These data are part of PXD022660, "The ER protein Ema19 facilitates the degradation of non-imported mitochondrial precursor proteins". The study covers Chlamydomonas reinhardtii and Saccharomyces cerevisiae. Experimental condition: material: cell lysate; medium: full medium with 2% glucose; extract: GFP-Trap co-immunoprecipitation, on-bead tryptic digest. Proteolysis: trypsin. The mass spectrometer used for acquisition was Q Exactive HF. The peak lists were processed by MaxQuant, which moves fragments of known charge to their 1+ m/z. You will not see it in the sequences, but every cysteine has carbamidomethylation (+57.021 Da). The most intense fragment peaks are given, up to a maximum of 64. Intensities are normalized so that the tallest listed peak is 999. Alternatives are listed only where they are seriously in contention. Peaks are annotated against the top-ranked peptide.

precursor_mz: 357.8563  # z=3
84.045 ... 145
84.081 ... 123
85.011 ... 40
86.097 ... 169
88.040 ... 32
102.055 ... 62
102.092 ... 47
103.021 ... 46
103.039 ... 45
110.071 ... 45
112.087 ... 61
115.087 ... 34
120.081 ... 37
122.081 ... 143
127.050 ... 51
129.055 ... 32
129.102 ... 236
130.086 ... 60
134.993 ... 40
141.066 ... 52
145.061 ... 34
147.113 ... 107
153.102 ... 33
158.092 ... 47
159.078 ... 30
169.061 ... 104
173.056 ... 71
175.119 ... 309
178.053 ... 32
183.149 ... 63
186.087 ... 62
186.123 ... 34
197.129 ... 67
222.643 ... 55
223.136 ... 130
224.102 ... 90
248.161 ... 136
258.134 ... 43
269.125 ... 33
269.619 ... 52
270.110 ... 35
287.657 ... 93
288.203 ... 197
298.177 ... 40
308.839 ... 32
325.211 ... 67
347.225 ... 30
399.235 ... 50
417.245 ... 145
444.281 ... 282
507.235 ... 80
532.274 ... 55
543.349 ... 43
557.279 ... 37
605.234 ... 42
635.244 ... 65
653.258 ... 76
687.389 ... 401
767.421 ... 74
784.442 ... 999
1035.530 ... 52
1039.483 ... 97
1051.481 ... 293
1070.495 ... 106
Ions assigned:
175.119: y1
223.136: y3++
287.657: y4++
687.389: y5
784.442: y6
158.092: y1-NH3
557.279: y4-NH3
767.421: y6-NH3
169.061: b2-H2O
270.110: b3-H2O
102.055: a1
159.078: a2
84.045: immonium E-H2O
86.097: immonium L/I
112.087: immonium R-NH3
Proposed peptides:
* EGTPLENRR, 99%
Formula: C43H74N16O16; Theoretical neutral mass: 1070.5469 Da; Intensity explained: 42%; Organism: Saccharomyces cerevisiae; Neutral mass: 1070.547 Da; Stretches of unproven order: E1-T3, N7-R8